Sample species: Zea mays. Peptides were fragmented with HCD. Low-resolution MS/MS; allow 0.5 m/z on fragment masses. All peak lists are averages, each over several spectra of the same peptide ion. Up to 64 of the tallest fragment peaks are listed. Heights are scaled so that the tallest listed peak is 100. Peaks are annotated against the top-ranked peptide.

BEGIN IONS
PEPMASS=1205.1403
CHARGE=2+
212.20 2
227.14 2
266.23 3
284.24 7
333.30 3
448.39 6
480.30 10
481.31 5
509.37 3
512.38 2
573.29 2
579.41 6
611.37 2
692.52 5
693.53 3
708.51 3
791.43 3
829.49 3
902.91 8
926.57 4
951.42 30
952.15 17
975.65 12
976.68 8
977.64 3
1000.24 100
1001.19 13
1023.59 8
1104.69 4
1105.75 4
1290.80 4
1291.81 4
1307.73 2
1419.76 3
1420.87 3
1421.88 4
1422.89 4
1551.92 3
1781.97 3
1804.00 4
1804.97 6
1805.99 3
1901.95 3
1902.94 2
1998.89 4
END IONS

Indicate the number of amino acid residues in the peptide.
The peptide is 23 residues long.

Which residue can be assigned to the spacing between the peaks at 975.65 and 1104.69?
The match is glutamate (E): gap 129.04, residue mass 129.04.

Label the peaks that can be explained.
266.23,b3-H2O
284.24,b3
333.30,y3
480.30,y4
509.37,b5
579.41,y5
692.52,y6
791.43,y7
951.42,y18^2
975.65,y9
976.68,y9 iso1
1104.69,y10
1290.80,y12
1291.81,y12 iso1
1421.88,y13
1422.89,y13 iso1
1804.00,y17

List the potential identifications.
{"AVLQPPPGVEMSVEPSVLVFDAK": "99%"}